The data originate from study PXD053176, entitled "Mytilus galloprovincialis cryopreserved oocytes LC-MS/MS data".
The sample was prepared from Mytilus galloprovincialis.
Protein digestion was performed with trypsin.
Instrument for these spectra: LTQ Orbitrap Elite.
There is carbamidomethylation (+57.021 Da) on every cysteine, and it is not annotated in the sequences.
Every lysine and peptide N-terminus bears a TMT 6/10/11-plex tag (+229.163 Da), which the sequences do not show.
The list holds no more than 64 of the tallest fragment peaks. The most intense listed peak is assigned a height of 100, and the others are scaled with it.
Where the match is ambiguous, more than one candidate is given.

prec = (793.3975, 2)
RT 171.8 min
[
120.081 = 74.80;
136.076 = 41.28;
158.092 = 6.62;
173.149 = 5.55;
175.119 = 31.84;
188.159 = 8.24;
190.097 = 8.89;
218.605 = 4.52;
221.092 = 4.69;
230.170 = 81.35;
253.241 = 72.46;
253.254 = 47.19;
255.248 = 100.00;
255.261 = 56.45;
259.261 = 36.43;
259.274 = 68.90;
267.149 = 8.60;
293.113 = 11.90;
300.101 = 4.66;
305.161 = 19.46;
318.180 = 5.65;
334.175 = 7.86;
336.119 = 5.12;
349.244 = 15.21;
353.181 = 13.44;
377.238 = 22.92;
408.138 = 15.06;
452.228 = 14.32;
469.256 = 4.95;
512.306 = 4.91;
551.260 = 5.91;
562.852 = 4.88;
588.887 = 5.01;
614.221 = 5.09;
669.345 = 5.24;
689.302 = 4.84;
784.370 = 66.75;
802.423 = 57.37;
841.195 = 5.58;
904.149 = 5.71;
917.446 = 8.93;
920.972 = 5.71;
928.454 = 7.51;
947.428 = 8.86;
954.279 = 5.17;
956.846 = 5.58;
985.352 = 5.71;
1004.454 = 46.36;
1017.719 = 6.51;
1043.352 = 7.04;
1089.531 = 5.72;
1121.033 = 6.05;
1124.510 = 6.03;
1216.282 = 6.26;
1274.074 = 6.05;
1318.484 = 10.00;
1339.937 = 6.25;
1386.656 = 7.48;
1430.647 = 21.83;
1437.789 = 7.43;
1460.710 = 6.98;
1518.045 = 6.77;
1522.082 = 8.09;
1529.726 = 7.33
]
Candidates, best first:
#1 FYEDYGLFFR, secure
Mods: only the fixed ones; Elemental formula: C76[13C]4H105N14[15N]O19; Theoretical neutral mass: 1584.7816 Da; Error: -0.7 ppm; Matched intensity: 46%; Cleavages seen: 7 of 9; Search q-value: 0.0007; Neutral mass: 1584.780 Da
What each peak is: y1 (175.119) | y3 (469.256) | y6 (802.423) | y7 (917.446) | b1 (377.238) | b3 (669.345) | b4 (784.370) | b5 (947.428) | b6 (1004.454) | y1-NH3 (158.092) | y2-NH3 (305.161) | y3-NH3 (452.228) | a1 (349.244) | a2 (512.306) | int. GLF (318.180) | int. YGL (334.175) | int. DYG (336.119) | int. YED (408.138) | Imm-F (120.081) | Imm-Y (136.076) | intact tag (230.170)